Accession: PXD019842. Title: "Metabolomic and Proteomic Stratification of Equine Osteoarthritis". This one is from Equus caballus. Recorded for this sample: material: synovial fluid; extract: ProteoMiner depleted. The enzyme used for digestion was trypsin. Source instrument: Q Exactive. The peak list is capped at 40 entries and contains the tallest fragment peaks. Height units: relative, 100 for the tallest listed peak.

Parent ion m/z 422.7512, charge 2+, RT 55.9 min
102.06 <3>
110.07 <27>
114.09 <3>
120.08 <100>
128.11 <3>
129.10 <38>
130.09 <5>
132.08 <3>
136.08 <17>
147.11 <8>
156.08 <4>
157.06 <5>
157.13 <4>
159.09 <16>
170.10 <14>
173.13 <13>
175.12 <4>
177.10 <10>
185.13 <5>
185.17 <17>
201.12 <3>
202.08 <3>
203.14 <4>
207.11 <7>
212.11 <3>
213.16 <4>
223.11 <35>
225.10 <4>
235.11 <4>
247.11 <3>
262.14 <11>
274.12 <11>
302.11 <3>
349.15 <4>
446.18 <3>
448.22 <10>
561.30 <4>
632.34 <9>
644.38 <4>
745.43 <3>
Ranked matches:
  VLALWDK (high, 99%)
Formula: C41H65N9O10
Calculated mass: 843.4854 Da
Share of listed intensity explained: 29%
Backbone bonds with an ion: 6 of 6
Protein's organism: Equus caballus
Measured neutral mass: 843.488 Da
Identified fragments: 147.11 = y1 +K; 262.14 = y2 +D; 448.22 = y3 +W; 561.30 = y4 +L; 632.34 = y5 +A; 745.43 = y6 +L; 213.16 = b2 +VL; 129.10 = y1-H2O; 130.09 = y1-NH3; 185.17 = a2; 159.09 = imm(W)